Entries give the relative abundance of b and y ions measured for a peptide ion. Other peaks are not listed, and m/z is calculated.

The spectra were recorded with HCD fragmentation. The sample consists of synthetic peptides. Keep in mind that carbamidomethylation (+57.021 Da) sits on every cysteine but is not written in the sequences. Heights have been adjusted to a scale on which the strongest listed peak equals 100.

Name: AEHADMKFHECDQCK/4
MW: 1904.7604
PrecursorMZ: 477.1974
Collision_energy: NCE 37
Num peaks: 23
147.11 44 y1
201.09 17 b2
307.14 76 y2
338.15 81 b3
409.18 23 b4
435.20 14 y3
461.53 12 y10+++
488.68 64 y7++
524.21 100 b5
534.24 3 b9++
550.23 35 y4
562.22 35 y8++
569.23 22 y13+++
598.76 3 b10++
626.27 38 y9++
655.25 4 b6
691.79 19 y10++
710.26 58 y5
749.30 9 y11++
784.82 12 y12++
839.30 64 y6
976.36 36 y7
1123.43 19 y8

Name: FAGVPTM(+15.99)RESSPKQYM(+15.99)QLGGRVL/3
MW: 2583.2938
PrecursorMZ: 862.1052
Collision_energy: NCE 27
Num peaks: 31
219.11 36 b2
231.17 1 y2
276.13 100 b3
375.20 31 b4
444.29 5 y4
501.31 28 y5
526.78 2 y9++
590.81 2 y10++
614.40 15 y6
654.86 1 y11++
702.85 6 b13++
703.38 24 y12++
742.46 17 y7
746.90 3 y13++
766.88 19 b14++
790.42 7 y14++
848.41 9 b15++
854.94 2 y15++
889.49 13 y8
921.93 3 b16++
1005.48 6 b9
1006.51 3 y17++
1052.56 21 y9
1057.03 2 y18++
1092.51 2 b10
1105.56 96 y19++
1179.55 13 b11
1180.61 16 y10
1183.60 14 y21++
1219.12 2 y22++
1404.69 5 b13

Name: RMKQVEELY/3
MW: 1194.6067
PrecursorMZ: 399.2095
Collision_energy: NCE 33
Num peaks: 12
182.08 100 y1
272.65 9 b4++
288.15 17 b2
322.19 6 b5++
386.71 8 b6++
416.24 15 b3
451.23 9 b7++
507.77 3 b8++
544.30 24 b4
643.37 11 b5
772.41 13 b6
901.46 15 b7

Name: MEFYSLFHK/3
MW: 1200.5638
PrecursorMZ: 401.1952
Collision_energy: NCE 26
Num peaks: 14
147.11 14 y1
216.12 8 y3++
261.09 34 b2
272.67 3 y4++
284.17 36 y2
397.71 25 y6++
408.16 18 b3
431.24 62 y3
471.25 26 y7++
535.77 12 y8++
544.32 35 y4
631.36 100 y5
794.42 58 y6
941.49 3 y7

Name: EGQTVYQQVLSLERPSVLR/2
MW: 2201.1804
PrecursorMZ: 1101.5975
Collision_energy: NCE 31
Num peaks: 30
175.12 100 y1
187.07 7 b2
288.20 11 y2
315.13 17 b3
387.27 4 y3
416.18 22 b4
515.25 15 b5
571.36 77 y5
634.89 4 y11++
678.31 9 b6
698.92 7 y12++
727.46 52 y6
762.95 12 y13++
806.37 8 b7
844.48 18 y14++
856.50 4 y7
894.01 9 y15++
934.43 9 b8
944.54 8 y16++
1008.57 3 y17++
1033.49 11 b9
1037.08 91 y18++
1056.62 9 y9
1146.58 6 b10
1169.70 6 y10
1268.77 7 y11
1396.83 3 y12
1475.74 5 b13
1631.84 16 b14
1687.95 8 y14

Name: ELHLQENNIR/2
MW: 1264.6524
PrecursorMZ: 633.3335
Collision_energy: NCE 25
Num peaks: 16
175.12 5 y1
243.13 1 b2
288.20 2 y2
380.19 32 b3
402.25 2 y3
493.28 11 b4
512.27 100 y8++
516.29 7 y4
568.81 15 y9++
621.34 5 b5
645.33 14 y5
750.38 2 b6
773.39 29 y6
886.47 25 y7
1023.53 4 y8
1091.55 1 b9

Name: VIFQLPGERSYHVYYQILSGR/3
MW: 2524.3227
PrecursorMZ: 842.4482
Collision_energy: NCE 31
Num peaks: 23
175.12 5 y1
213.16 25 b2
319.17 1 y3
360.23 6 b3
432.26 4 y4
488.29 11 b4
545.34 5 y5
601.37 3 b5
618.33 3 y10++
673.40 6 y6
714.38 10 b12++
763.91 5 b13++
821.43 7 y13++
836.46 11 y7
845.44 1 b14++
914.46 4 y15++
962.99 100 y16++
999.53 20 y8
1019.53 25 y17++
1083.56 16 y18++
1098.59 7 y9
1157.09 40 y19++
1290.68 4 b11

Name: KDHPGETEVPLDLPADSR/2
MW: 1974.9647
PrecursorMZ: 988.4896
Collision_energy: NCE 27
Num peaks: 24
175.12 8 y1
244.13 5 b2
262.15 84 y2
381.19 94 b3
535.26 3 b5
545.27 32 y5
658.35 100 y6
664.30 16 b6
765.35 6 b7
773.38 5 y7
798.40 30 y15++
857.92 25 b16++
866.93 86 y16++
886.46 3 y8
894.40 13 b8
924.44 27 y17++
983.52 78 y9
993.46 46 b9
1082.58 12 y10
1211.63 7 y11
1312.67 11 y12
1318.63 30 b12
1431.71 7 b13
1595.79 11 y15

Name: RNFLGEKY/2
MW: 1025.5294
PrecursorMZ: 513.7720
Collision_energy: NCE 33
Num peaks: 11
182.08 16 y1
271.15 3 b2
310.18 16 y2
418.22 10 b3
423.24 1 b7++
439.22 1 y3
496.24 6 y4
531.30 23 b4
588.33 29 b5
717.37 100 b6
845.46 15 b7

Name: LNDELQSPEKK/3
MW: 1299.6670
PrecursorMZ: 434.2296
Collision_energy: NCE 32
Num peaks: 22
138.11 1 y2++
147.11 23 y1
228.13 20 b2
251.16 14 y4++
275.21 57 y2
294.67 5 y5++
343.16 12 b3
358.70 3 y6++
404.25 7 y3
415.24 15 y7++
472.20 30 b4
479.76 10 y8++
501.30 84 y4
537.28 22 y9++
585.29 12 b5
588.34 100 y5
594.30 28 y10++
713.35 1 b6
716.39 47 y6
829.48 46 y7
958.52 15 y8
1073.55 4 y9

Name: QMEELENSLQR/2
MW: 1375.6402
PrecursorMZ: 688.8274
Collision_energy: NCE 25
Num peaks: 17
175.12 18 y1
260.11 21 b2
303.18 17 y2
389.15 11 b3
416.26 10 y3
494.76 4 y8++
503.29 26 y4
518.19 4 b4
617.34 63 y5
624.80 3 y10++
631.28 4 b5
746.38 100 y6
760.32 3 b6
859.46 62 y7
988.51 40 y8
1117.55 80 y9
1248.59 4 y10